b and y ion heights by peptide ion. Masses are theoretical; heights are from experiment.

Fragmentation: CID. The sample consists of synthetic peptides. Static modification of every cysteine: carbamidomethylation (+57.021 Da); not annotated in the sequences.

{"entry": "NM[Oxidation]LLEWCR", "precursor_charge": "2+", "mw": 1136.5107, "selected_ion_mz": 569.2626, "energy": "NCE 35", "mz_array": [175.119, 262.086, 325.639, 335.150, 375.170, 382.181, 438.723, 488.254, 512.241, 521.229, 617.296, 650.271, 763.356, 803.376, 876.440, 963.406, 1023.475], "intensity_array": [3, 50, 1, 22, 49, 1, 1, 35, 10, 61, 19, 100, 75, 7, 85, 6, 1], "assignment": ["y1", "b2", "y4^2", "y2", "b3", "y5^2", "y6^2", "b4", "y7^2", "y3", "b5", "y4", "y5", "b6", "y6", "b7", "y7"]}

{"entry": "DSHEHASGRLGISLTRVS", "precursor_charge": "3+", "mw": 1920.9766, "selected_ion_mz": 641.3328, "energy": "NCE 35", "mz_array": [181.113, 203.066, 205.118, 235.088, 288.179, 339.136, 340.125, 361.219, 388.237, 411.162, 462.267, 469.168, 473.290, 489.213, 545.755, 551.341, 574.266, 575.351, 579.851, 606.227, 623.367, 630.808, 658.886, 662.383, 674.324, 677.264, 727.415, 730.866, 764.296, 775.467, 781.390, 791.937, 832.489, 859.440, 860.466, 908.974, 945.573, 977.418, 1090.502, 1101.674, 1147.524, 1158.695, 1245.727, 1260.608, 1316.765, 1347.640], "intensity_array": [1, 2, 1, 1, 1, 1, 8, 1, 1, 1, 4, 16, 2, 3, 5, 4, 100, 10, 19, 59, 71, 12, 35, 14, 6, 10, 79, 6, 3, 9, 4, 84, 9, 4, 17, 5, 5, 1, 1, 1, 1, 1, 1, 1, 1, 1], "assignment": ["y3^2", "b2", "y2", "b4^2", "y5^2", "b6^2", "b3", "y3", "y7^2", "b8^2", "y4", "b4", "y9^2", "b9^2", "b10^2", "y10^2", "b11^2", "y5", "y11^2", "b5", "y12^2", "b12^2", "y13^2", "y6", "b13^2", "b6", "y14^2", "b14^2", "b7", "y7", "b15^2", "y15^2", "y8", "b16^2", "y16^2", "b17^2", "y9", "b9", "b10", "y10", "b11", "y11", "y12", "b12", "y13", "b13"]}

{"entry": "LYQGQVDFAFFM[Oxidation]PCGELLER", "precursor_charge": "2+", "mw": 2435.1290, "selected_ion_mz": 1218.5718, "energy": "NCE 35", "mz_array": [405.213, 417.246, 462.235, 530.330, 590.293, 634.294, 659.372, 689.362, 707.828, 716.394, 743.347, 804.389, 816.881, 874.395, 876.424, 951.457, 973.477, 1016.469, 1022.494, 1080.498, 1120.513, 1162.030, 1169.563, 1267.581, 1316.631, 1414.649, 1463.666, 1485.687, 1560.719, 1632.755, 1720.750, 1747.782, 1777.771, 1846.850, 1906.814, 1974.909], "intensity_array": [1, 3, 1, 5, 2, 1, 1, 5, 1, 5, 1, 5, 1, 1, 4, 6, 100, 4, 12, 11, 41, 1, 12, 35, 12, 50, 26, 25, 1, 14, 2, 20, 1, 6, 2, 1], "assignment": ["b3", "y3", "b4", "y4", "b5", "y10^2", "y5", "b6", "y11^2", "y6", "y12^2", "b7", "y13^2", "y14^2", "y7", "b8", "y8", "y17^2", "b9", "y18^2", "y9", "y19^2", "b10", "y10", "b11", "y11", "b12", "y12", "b13", "y13", "b14", "y14", "b15", "y15", "b16", "y16"]}

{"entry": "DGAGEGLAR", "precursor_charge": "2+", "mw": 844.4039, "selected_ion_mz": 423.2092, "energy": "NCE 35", "mz_array": [173.056, 175.119, 244.093, 246.156, 273.156, 301.114, 301.666, 337.185, 359.240, 365.696, 416.262, 430.157, 487.178, 545.304, 600.262, 602.326, 671.299, 673.363, 730.384], "intensity_array": [11, 11, 16, 25, 5, 11, 11, 19, 23, 15, 100, 5, 6, 22, 9, 49, 5, 13, 4], "assignment": ["b2", "y1", "b3", "y2", "y5^2", "b4", "y6^2", "y7^2", "y3", "y8^2", "y4", "b5", "b6", "y5", "b7", "y6", "b8", "y7", "y8"]}

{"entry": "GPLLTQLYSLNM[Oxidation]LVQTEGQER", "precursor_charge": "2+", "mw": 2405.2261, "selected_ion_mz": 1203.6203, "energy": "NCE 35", "mz_array": [381.250, 432.220, 482.297, 489.242, 603.793, 610.356, 618.284, 717.356, 719.332, 723.440, 760.872, 842.404, 847.390, 886.503, 946.459, 973.535, 1059.543, 1086.619, 1126.583, 1175.110, 1206.578, 1320.621, 1347.698, 1433.705, 1460.782, 1520.737, 1559.850, 1683.801, 1687.909, 1788.956, 1796.885, 1917.999, 1924.943, 1975.021], "intensity_array": [1, 5, 3, 32, 2, 6, 20, 1, 57, 11, 2, 4, 100, 24, 44, 11, 30, 15, 5, 4, 1, 60, 8, 21, 9, 54, 24, 26, 13, 3, 8, 4, 2, 1], "assignment": ["b4", "y3", "b5", "y4", "y10^2", "b6", "y5", "y12^2", "y6", "b7", "y13^2", "y14^2", "y7", "b8", "y8", "b9", "y9", "b10", "y19^2", "y20^2", "y10", "y11", "b12", "y12", "b13", "y13", "b14", "y14", "b15", "b16", "y15", "b17", "y16", "b18"]}

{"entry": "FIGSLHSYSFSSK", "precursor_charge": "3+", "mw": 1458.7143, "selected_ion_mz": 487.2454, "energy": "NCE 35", "mz_array": [147.113, 161.092, 234.145, 261.160, 278.142, 318.181, 321.177, 328.182, 403.190, 405.213, 453.229, 468.245, 471.719, 518.297, 528.261, 555.277, 570.280, 571.777, 600.288, 613.796, 655.356, 656.830, 657.312, 718.341, 742.388, 805.373, 905.452, 942.432, 992.484, 1055.516, 1139.552], "intensity_array": [1, 1, 8, 26, 1, 1, 1, 1, 1, 1, 1, 2, 3, 1, 3, 1, 1, 2, 100, 1, 1, 21, 21, 1, 1, 4, 1, 1, 1, 1, 1], "assignment": ["y1", "y3^2", "y2", "b2", "y5^2", "b3", "y3", "b6^2", "y7^2", "b4", "b8^2", "y4", "y8^2", "b5", "y9^2", "y5", "b10^2", "y10^2", "y11^2", "b11^2", "b6", "y12^2", "b12^2", "y6", "b7", "y7", "b8", "y8", "b9", "y9", "b10"]}

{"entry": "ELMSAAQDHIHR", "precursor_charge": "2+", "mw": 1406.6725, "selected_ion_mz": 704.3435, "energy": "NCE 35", "mz_array": [243.134, 312.178, 374.174, 403.207, 425.262, 438.725, 461.206, 474.244, 492.216, 517.760, 532.244, 562.321, 583.280, 603.281, 617.288, 639.822, 677.348, 731.339, 805.406, 846.366, 876.443, 947.481, 983.425, 1034.513, 1096.509, 1165.553, 1233.568, 1278.637], "intensity_array": [8, 38, 3, 1, 37, 9, 2, 12, 1, 44, 5, 100, 72, 8, 2, 16, 57, 3, 53, 19, 81, 38, 19, 43, 38, 16, 31, 1], "assignment": ["b2", "y2", "b3", "y6^2", "y3", "y7^2", "b4", "y8^2", "b9^2", "y9^2", "b5", "y4", "y10^2", "b6", "b11^2", "y11^2", "y5", "b7", "y6", "b8", "y7", "y8", "b9", "y9", "b10", "y10", "b11", "y11"]}

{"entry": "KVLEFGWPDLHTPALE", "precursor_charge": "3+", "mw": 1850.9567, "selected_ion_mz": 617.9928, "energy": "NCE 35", "mz_array": [228.171, 261.145, 309.186, 332.182, 334.174, 341.255, 429.234, 430.737, 448.230, 470.297, 479.263, 496.756, 530.282, 589.796, 593.319, 617.366, 618.306, 661.848, 667.341, 674.387, 691.841, 712.372, 756.362, 760.898, 780.425, 796.417, 812.904, 852.959, 860.466, 862.438, 895.452, 957.519, 992.505, 1072.546, 1185.630, 1235.605, 1423.737], "intensity_array": [1, 3, 1, 1, 1, 1, 1, 5, 1, 2, 1, 18, 2, 3, 1, 1, 1, 1, 1, 2, 1, 2, 1, 1, 2, 30, 3, 100, 9, 3, 1, 1, 6, 1, 1, 1, 1], "assignment": ["b2", "y2", "b5^2", "y3", "y6^2", "b3", "y4", "b7^2", "y8^2", "b4", "b8^2", "y9^2", "y5", "y10^2", "b10^2", "b5", "y11^2", "b11^2", "y6", "b6", "y12^2", "b12^2", "y13^2", "b13^2", "y7", "b14^2", "y14^2", "b15^2", "b7", "y15^2", "y8", "b8", "y9", "b9", "b10", "y11", "b12"]}

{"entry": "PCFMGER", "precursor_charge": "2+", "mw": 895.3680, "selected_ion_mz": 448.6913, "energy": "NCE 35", "mz_array": [175.119, 258.091, 304.162, 320.150, 361.183, 400.165, 405.159, 492.223, 536.200, 593.221, 639.292, 722.264, 799.323], "intensity_array": [43, 45, 6, 2, 16, 11, 19, 27, 6, 3, 100, 17, 32], "assignment": ["y1", "b2", "y2", "y5^2", "y3", "y6^2", "b3", "y4", "b4", "b5", "y5", "b6", "y6"]}